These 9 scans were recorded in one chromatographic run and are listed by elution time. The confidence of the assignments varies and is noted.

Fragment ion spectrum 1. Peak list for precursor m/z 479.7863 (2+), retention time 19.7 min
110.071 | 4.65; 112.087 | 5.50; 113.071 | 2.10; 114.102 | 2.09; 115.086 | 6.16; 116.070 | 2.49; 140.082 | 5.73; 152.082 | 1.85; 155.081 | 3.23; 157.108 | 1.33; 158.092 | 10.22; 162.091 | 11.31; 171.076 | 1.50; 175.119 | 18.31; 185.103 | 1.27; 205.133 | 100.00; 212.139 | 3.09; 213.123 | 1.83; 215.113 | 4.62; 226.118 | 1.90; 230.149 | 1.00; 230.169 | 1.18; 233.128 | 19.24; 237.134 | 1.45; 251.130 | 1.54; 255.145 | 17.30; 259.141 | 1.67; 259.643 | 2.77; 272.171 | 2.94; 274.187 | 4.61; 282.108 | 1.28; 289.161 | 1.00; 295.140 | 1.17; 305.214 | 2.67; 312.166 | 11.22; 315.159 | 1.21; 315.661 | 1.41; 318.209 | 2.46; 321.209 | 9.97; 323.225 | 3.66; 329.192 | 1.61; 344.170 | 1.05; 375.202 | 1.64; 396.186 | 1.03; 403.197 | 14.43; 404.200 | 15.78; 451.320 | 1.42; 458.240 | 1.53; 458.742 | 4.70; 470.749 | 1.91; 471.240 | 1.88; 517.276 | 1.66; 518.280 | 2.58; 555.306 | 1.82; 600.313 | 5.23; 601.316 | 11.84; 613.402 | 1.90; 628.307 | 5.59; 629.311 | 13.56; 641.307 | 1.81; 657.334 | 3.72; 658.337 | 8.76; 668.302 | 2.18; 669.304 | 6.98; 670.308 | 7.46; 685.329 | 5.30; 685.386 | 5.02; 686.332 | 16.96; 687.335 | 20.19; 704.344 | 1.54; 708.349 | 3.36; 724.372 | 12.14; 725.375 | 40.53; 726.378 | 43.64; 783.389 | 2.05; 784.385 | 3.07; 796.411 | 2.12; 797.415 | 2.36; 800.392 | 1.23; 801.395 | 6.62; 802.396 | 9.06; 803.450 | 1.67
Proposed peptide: no reliable match

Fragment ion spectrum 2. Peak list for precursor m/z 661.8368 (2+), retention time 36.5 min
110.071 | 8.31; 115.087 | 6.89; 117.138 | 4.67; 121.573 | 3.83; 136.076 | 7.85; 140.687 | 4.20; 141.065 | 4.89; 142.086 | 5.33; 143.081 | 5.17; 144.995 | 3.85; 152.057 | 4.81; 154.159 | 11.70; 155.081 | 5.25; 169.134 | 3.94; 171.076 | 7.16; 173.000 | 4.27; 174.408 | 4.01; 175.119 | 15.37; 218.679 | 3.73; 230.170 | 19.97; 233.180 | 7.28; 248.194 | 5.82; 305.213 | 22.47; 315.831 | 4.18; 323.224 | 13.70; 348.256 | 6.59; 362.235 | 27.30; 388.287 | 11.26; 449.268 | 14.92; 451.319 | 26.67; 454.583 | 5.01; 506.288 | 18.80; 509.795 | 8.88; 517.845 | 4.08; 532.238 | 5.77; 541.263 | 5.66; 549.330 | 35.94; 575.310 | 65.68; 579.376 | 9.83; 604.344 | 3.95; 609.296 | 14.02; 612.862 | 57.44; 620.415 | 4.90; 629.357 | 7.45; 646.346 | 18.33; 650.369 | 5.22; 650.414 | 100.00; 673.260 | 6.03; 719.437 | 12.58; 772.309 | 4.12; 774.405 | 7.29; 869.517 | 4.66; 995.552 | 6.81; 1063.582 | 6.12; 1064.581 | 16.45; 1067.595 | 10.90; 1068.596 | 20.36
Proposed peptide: none found

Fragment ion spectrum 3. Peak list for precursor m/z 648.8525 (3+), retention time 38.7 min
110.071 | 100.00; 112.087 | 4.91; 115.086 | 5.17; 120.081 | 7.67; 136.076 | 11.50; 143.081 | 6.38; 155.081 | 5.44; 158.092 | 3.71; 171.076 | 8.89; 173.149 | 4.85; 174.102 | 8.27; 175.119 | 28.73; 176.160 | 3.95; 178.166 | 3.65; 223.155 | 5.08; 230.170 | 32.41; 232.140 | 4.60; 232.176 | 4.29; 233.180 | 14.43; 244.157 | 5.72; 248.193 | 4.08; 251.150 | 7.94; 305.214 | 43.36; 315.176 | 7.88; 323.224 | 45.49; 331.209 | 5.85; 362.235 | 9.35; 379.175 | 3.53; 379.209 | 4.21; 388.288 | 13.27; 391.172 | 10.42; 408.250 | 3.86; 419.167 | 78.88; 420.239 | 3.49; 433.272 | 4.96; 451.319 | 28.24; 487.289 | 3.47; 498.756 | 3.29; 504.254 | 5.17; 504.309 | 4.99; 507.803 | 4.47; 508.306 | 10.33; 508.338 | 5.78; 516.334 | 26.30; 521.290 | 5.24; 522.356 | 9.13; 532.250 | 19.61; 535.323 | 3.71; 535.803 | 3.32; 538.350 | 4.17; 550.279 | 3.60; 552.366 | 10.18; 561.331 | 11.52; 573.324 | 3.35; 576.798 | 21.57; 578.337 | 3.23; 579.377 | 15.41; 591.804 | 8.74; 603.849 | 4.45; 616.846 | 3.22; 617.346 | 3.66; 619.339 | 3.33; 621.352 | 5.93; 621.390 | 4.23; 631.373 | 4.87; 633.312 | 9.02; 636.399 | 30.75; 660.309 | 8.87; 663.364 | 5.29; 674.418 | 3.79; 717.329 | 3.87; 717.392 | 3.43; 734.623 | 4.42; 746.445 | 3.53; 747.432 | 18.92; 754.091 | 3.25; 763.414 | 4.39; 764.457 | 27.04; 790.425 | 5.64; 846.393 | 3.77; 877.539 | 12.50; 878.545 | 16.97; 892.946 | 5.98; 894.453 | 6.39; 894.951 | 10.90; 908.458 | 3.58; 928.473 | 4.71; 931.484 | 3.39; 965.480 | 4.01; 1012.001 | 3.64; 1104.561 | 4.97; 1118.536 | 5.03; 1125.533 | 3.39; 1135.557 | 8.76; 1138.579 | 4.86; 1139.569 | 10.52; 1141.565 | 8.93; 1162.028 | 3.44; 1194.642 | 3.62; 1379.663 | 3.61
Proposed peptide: none found

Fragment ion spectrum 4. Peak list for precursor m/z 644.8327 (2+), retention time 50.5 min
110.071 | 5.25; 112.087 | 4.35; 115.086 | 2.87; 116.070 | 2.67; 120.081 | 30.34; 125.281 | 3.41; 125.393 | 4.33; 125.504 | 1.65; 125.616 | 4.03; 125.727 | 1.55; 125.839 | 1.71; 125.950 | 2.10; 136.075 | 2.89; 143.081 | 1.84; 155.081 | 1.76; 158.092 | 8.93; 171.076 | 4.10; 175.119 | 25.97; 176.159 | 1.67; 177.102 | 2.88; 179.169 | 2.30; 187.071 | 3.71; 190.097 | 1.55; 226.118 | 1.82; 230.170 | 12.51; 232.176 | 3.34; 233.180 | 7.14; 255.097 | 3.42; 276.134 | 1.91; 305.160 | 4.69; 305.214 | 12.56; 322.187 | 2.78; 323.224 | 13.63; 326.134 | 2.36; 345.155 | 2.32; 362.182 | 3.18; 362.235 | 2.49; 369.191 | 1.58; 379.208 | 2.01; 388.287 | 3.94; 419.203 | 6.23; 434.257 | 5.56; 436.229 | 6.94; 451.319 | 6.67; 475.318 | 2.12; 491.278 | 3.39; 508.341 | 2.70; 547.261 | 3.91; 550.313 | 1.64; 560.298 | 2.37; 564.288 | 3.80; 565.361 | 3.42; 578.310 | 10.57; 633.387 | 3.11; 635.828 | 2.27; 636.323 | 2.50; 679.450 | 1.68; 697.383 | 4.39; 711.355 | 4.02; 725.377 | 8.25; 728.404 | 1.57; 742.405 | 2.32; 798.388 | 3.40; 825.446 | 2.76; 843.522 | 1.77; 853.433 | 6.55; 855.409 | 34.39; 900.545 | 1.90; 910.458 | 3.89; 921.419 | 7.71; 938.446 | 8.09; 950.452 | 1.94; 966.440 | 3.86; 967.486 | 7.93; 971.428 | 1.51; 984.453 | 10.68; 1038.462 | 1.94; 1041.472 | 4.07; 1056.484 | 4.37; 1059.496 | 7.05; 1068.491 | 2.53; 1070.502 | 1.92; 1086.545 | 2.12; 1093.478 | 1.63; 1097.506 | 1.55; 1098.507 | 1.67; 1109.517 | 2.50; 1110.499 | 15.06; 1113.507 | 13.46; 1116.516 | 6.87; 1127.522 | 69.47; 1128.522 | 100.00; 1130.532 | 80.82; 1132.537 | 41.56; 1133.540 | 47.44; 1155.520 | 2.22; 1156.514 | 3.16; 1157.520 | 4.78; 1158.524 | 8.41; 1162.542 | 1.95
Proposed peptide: not identified

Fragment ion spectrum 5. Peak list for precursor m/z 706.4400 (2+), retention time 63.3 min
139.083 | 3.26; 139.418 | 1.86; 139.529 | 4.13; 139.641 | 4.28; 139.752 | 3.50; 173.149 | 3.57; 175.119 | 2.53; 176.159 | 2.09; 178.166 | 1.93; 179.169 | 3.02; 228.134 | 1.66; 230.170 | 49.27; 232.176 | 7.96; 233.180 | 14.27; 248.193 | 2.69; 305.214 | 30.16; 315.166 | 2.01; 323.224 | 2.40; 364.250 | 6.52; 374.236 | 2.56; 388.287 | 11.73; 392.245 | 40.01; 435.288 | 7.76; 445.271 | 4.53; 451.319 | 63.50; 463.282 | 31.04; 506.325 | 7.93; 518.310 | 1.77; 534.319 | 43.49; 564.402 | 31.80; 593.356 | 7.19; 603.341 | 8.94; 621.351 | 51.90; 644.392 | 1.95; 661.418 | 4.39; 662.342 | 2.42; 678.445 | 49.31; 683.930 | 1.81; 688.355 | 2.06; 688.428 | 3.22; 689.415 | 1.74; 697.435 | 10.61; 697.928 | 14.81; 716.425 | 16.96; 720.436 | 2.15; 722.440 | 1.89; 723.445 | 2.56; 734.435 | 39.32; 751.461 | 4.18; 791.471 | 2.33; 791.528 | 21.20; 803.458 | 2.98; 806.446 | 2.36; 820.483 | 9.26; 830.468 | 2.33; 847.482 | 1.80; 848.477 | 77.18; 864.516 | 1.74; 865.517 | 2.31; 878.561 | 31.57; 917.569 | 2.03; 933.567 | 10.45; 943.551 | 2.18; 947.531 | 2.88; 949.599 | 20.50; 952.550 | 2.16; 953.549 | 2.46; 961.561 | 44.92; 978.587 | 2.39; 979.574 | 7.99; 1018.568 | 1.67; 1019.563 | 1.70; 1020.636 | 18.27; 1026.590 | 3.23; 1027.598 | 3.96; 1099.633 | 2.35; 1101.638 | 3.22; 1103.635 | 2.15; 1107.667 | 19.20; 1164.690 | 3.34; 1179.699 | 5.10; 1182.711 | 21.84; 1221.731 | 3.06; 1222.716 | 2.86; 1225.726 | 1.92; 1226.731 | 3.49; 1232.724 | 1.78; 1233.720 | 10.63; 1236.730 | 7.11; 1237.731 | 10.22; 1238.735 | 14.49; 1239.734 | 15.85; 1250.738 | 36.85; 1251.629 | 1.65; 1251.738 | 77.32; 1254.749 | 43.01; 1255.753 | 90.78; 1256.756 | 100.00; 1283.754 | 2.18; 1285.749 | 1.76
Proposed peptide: (tmtpro)-QTSLNLK(tmtpro)
Estimated confidence: moderate
Ions assigned: 451.32 = y1, 564.40 = y2, 678.45 = y3, 791.53 = y4, 878.56 = y5, 534.32 = b2, 621.35 = b3, 734.44 = b4, 848.48 = b5, 961.56 = b6, 661.42 = y3-NH3, 603.34 = b3-H2O, 716.43 = b4-H2O, 830.47 = b5-H2O, 943.55 = b6-H2O, 506.33 = a2, 593.36 = a3, 820.48 = a5, 933.57 = a6, 697.44 = precursor-H2O 2+, 697.93 = precursor-NH3 2+, 315.17 = internal SLN, 305.21 = whole tag

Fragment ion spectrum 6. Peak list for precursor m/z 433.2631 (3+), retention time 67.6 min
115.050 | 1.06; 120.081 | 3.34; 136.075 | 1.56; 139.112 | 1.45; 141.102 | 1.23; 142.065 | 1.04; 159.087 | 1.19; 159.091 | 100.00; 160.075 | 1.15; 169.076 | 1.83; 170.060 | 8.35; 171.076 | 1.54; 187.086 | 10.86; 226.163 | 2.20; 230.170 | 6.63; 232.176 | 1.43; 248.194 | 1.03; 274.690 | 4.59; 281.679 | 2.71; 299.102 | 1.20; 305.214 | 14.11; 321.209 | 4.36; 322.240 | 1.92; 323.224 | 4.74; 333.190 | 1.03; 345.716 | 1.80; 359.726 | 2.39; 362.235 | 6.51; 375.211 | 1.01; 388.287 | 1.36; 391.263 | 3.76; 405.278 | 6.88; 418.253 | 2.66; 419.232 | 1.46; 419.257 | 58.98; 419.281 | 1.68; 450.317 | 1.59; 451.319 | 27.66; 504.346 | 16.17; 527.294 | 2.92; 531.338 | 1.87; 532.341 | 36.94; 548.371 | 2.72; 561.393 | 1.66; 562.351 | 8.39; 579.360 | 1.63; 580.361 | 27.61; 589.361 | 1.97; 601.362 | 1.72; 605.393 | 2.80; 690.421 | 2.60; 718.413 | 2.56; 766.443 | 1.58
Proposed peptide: (tmtpro)-GGIM(ox)APK(tmtpro)
Estimated confidence: low
Ions assigned: 451.32 = y1, 226.16 = y1 2+, 548.37 = y2, 274.69 = y2 2+, 766.44 = y4, 362.24 = b1, 419.26 = b2, 532.34 = b3, 375.21 = y4-NH3 2+, 391.26 = a2, 504.35 = a3, 305.21 = whole tag

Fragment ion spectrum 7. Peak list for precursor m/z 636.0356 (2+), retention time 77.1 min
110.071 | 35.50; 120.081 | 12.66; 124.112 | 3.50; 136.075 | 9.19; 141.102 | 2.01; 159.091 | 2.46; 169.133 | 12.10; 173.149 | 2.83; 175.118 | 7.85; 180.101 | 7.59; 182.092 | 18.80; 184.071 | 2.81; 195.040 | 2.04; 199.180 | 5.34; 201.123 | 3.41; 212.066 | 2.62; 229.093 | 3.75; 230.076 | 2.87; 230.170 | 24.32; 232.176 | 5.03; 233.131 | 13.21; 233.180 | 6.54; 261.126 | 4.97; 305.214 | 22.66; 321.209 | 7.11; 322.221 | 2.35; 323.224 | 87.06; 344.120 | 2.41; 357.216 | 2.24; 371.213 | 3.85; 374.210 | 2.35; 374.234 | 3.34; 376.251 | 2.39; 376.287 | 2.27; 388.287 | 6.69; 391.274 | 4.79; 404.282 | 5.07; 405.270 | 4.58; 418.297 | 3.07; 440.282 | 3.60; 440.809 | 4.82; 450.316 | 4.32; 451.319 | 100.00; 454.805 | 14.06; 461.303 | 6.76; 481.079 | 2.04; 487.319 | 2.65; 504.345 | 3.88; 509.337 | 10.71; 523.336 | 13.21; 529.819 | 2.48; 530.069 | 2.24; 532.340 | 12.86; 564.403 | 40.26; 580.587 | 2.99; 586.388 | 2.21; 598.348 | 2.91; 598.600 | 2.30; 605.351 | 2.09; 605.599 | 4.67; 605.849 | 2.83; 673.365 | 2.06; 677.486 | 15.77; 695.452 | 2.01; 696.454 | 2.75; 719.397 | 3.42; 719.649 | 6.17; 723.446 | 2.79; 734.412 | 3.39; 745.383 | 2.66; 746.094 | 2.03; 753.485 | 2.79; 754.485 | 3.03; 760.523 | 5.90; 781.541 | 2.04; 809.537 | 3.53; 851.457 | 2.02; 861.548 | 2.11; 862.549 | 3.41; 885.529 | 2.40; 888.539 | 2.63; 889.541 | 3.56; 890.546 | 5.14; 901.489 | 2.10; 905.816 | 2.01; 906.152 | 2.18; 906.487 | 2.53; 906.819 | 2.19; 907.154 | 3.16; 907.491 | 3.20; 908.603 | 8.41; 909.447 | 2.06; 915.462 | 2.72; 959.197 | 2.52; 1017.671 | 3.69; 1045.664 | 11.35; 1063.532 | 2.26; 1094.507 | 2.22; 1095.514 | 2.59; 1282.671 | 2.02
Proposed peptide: unknown

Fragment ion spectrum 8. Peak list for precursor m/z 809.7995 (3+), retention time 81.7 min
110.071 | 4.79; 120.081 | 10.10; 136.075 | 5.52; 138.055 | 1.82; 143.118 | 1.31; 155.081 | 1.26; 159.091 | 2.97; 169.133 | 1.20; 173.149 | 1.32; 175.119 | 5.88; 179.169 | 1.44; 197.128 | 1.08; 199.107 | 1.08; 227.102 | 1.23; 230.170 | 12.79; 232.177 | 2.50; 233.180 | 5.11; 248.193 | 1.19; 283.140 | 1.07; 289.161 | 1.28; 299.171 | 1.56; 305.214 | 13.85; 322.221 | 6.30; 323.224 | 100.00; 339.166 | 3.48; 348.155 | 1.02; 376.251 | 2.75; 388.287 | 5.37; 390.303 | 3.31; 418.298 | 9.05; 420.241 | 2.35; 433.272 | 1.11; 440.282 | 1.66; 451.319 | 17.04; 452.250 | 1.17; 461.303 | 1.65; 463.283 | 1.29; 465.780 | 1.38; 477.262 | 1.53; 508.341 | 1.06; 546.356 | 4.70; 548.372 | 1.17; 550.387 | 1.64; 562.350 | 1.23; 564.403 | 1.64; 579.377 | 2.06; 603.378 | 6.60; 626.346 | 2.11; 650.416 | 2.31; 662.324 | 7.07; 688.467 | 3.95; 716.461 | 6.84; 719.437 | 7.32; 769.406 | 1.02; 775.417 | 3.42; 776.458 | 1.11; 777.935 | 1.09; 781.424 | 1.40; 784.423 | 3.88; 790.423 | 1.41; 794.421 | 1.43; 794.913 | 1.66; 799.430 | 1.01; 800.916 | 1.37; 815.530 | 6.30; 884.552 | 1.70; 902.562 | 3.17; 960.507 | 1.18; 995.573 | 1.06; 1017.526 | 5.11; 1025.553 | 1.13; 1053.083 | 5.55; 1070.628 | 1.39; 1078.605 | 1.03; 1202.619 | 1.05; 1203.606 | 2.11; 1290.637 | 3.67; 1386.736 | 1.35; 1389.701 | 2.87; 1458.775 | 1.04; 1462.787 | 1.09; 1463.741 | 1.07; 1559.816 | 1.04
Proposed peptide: unidentified

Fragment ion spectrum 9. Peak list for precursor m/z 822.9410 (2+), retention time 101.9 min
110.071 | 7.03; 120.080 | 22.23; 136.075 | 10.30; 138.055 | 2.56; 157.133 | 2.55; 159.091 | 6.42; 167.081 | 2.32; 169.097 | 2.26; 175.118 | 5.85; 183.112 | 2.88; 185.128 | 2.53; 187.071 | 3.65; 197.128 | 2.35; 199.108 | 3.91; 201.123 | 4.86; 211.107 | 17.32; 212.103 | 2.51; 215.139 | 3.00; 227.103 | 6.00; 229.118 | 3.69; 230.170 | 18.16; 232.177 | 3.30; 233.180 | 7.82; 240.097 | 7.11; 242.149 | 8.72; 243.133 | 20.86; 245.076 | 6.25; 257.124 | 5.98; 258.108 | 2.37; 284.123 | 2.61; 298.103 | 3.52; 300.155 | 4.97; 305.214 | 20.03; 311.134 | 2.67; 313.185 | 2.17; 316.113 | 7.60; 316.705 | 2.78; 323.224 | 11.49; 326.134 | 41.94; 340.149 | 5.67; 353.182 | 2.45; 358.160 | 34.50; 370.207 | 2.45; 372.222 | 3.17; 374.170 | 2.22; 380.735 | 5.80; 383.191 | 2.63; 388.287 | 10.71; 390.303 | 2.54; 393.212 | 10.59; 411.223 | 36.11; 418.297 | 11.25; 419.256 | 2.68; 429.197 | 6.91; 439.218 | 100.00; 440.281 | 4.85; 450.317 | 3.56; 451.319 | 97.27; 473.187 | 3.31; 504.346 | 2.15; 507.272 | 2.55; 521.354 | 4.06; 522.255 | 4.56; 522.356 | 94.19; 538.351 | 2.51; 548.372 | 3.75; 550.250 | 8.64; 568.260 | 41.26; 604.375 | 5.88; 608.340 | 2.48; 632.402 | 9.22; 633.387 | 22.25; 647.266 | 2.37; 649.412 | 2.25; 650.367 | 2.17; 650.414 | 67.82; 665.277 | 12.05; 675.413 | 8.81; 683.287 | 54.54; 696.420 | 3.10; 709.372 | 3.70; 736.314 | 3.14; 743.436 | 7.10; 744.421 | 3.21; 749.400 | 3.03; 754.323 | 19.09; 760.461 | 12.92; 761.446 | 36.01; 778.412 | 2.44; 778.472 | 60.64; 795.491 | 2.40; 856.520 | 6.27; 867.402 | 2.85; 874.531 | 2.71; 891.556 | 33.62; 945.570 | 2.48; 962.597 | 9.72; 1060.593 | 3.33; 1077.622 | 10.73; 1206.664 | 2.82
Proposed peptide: unknown

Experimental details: Origin (species): Homo sapiens. The digest was prepared with trypsin. MS instrument: Orbitrap Exploris 480 | fragmentation: HCD.